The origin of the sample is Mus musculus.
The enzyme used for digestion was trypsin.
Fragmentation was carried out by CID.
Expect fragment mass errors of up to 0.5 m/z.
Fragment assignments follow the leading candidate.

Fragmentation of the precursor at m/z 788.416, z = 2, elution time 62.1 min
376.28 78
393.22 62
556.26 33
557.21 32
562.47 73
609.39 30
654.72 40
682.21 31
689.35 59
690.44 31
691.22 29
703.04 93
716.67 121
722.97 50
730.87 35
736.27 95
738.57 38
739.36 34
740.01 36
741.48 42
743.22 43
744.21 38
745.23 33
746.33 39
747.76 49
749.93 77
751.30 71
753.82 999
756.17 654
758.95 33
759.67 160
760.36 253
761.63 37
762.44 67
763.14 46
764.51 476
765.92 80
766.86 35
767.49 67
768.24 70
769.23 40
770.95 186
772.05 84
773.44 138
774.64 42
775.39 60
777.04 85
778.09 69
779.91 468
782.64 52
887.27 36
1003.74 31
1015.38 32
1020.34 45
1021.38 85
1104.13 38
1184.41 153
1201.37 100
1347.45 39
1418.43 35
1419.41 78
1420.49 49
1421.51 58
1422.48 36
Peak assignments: 376.28: y1, 393.22: b1, 556.26: b2, 562.47: y3, 773.44: b4
Matches: {"(tmt)-YYGC(cam)IQGEK(tmt)": 0.90}
Mods: a TMT 6/10/11-plex tag on the N-terminus, carbamidomethylation on C4 and a TMT 6/10/11-plex tag on K9 | Chemical formula: C65[13C]8H112N14[15N]2O20S | Calculated monoisotopic mass: 1574.8169 Da | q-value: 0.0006